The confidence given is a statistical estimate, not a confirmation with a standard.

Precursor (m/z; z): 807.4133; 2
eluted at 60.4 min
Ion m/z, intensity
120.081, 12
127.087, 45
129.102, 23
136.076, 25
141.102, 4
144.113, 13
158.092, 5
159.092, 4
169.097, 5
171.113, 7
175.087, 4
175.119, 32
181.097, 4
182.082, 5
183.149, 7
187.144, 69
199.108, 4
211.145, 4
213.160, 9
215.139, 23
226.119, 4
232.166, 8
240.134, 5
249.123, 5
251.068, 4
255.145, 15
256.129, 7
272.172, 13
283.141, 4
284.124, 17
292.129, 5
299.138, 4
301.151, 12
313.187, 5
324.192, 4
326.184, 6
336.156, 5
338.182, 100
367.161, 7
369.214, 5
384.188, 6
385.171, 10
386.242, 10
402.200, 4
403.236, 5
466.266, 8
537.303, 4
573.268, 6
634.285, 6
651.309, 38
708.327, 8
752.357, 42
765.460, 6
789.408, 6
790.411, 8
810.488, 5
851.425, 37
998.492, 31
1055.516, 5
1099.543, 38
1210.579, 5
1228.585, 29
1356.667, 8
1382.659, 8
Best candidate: TIK(+43.01)ETFVTPTDYR (90%)
Modifications: carbamylation on K3 | Mass error: +1.5 ppm | Cleavages seen: 9 of 12 | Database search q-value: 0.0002 | Protein match: L-glutamate gamma-semialdehyde dehydrogenase (pruA, A0A918ULH3) | Residues: 524-536 | Observed mass: 1612.812 Da
Identified fragments: 120.081 [F immonium]; 136.076 [Y immonium]; 158.092 [y1-NH3]; 171.113 [internal TP-CO]; 175.119 [y1]; 181.097 [internal TP-H2O]; 187.144 [a2]; 199.108 [internal TP]; 215.139 [b2]; 249.123 [internal TF]; 283.141 [internal K(+43.01)E-H2O]; 301.151 [internal K(+43.01)E]; 338.182 [y2]; 369.214 [b3-NH3]; 384.188 [internal K(+43.01)ET-H2O]; 386.242 [b3]; 402.200 [internal K(+43.01)ET]; 634.285 [y5-NH3]; 651.309 [y5]; 752.357 [y6]; 851.425 [y7]; 998.492 [y8]; 1099.543 [y9]; 1210.579 [y10-H2O]; 1228.585 [y10]; 1382.659 [y11-NH3]

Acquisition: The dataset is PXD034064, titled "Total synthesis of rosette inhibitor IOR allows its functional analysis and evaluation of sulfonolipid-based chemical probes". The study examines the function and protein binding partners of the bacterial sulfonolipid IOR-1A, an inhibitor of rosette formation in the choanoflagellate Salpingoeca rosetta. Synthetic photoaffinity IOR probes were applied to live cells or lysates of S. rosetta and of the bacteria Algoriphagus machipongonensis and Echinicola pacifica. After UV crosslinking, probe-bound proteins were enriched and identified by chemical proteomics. Protein digestion was performed with trypsin.